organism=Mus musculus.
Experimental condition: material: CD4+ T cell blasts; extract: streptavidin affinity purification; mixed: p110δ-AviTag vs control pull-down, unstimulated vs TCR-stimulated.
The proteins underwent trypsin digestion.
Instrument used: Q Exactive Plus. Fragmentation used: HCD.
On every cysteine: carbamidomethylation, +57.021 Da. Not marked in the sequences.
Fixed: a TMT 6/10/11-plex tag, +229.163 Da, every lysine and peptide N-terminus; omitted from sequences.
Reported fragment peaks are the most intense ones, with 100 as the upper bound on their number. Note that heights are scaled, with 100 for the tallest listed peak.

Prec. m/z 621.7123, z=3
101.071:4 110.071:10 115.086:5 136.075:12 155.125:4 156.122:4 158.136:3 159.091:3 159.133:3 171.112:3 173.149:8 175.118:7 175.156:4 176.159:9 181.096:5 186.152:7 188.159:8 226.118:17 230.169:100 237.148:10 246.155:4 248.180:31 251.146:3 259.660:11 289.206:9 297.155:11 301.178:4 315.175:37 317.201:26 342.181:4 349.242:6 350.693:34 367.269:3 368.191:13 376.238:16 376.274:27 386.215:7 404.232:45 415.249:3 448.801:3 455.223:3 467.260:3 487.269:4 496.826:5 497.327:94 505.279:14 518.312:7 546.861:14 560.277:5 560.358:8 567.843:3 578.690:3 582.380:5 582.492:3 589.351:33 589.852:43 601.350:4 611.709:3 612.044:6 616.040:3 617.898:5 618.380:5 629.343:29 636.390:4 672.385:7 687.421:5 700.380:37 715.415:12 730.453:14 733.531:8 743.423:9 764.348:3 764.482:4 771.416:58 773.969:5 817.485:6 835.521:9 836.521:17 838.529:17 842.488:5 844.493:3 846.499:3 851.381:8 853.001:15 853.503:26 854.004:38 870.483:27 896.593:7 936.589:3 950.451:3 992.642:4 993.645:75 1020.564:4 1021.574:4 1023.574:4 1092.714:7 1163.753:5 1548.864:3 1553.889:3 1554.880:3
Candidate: SSPQAAVPYKK
How sure: near certain
Chemical formula: C77[13C]12H146N17[15N]3O22; Theoretical neutral mass: 1862.1234 Da; Share of listed intensity explained: 55%; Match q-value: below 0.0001; Protein: Activity-dependent neuroprotector homeobox protein (Adnp, Q9Z103); Position in protein: 606-616; Protein's organism: Mus musculus
Marked peaks:
ion	m/z
tag ion	230.169
y4++	497.327
y4	993.645
b6	771.416
b2	404.232
b5	700.380
b4	629.343
y1	376.274
b7	870.483
b1	317.201
PQ internal	226.118
a2	376.238
y9++	730.453
y5++	546.861
PQAA internal	368.191
immonium Y	136.075
PQA internal	297.155
a6	743.423
a1	289.206
y2	733.531
a5	672.385
y5	1092.714
y3	896.593
a7	842.488
y6++	582.380
y10++	773.969
y7++	617.898
PYK internal	618.380
y6	1163.753
a4	601.350
immonium Q	101.071
AV internal	171.112
y3++	448.801
parent-NH3+++	616.040
PQAAV internal	467.260
y2++	367.269